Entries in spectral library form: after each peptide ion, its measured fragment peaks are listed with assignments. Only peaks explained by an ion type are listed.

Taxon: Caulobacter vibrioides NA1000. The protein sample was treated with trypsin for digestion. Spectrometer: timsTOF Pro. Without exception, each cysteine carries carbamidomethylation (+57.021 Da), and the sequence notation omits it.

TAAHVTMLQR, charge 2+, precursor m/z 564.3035
226.12 2 b3-H2O
303.18 3 y2
353.19 9 a4
379.21 4 int AAHV
381.19 12 b4
399.23 5 y3-NH3
433.74 2 y7-H2O++
480.26 11 b5
547.30 6 y4
555.30 3 prec-H2O++
555.78 2 prec-NH3++
581.31 1 b6
648.35 62 y5
712.35 3 b7
729.40 2 y6-H2O
747.42 47 y6
825.43 2 b8
884.48 49 y7
955.51 27 y8
1026.56 10 y9
1127.60 100 prec
Conf.: 0.99